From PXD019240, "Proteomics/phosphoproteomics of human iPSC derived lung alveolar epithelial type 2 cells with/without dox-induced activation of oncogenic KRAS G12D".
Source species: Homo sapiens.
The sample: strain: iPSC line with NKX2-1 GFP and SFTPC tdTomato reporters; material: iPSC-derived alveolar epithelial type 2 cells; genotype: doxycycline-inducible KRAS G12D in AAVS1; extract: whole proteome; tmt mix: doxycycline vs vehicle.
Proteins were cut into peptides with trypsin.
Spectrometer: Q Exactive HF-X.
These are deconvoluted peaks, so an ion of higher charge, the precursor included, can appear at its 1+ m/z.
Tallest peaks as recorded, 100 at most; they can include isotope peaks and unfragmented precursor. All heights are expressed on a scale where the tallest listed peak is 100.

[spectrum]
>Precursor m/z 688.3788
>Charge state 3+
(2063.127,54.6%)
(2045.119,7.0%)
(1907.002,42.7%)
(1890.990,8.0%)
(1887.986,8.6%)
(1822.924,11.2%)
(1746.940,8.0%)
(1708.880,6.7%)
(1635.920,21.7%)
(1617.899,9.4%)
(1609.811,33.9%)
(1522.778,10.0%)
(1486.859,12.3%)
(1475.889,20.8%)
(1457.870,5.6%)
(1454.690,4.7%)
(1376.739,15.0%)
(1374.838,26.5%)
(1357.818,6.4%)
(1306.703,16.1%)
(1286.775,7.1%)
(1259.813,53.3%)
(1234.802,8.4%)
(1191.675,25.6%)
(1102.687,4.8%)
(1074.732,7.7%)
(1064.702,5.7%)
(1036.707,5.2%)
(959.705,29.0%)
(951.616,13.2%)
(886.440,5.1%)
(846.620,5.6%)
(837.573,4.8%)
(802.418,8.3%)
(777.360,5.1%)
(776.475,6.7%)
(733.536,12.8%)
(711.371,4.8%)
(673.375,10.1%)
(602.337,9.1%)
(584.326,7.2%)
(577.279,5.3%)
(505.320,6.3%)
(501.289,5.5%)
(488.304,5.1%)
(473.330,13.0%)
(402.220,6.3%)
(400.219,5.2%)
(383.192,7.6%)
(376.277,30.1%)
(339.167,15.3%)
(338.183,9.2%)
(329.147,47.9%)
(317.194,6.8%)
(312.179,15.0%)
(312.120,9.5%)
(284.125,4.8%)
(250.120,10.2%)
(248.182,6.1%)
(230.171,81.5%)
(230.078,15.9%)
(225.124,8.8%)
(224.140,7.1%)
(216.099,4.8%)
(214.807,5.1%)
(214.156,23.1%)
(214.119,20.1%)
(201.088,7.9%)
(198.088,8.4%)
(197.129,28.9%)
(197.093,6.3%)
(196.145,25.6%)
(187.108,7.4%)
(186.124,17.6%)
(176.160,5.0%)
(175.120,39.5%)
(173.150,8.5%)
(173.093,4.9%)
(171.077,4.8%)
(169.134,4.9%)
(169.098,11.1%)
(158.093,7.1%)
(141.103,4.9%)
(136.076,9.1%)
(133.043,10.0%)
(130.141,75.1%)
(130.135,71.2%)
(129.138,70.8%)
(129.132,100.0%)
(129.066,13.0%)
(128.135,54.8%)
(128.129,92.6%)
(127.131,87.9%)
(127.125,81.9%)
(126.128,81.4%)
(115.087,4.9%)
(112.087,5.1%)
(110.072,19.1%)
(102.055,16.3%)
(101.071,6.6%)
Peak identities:
ion	m/z
y1	175.120
y3	317.194
y5	577.279
y7	777.360
y10	1376.739
b2	201.088
b7	1286.775
b8	1357.818
b9	1486.859
b10	1617.899
b11	1746.940
y1-NH3	158.093
a1	102.055
a2	173.093
prec	2063.127
imm(R-NH3)	112.087
cleaved tag	230.171
reporter	126.128
reporter	127.125
reporter	127.131
reporter	128.129
reporter	128.135
reporter	129.132
reporter	129.138
reporter	130.135
reporter	130.141
Putative peptide: EAK(tmt)EK(tmt)LEAEMEAAR (prob. 50%)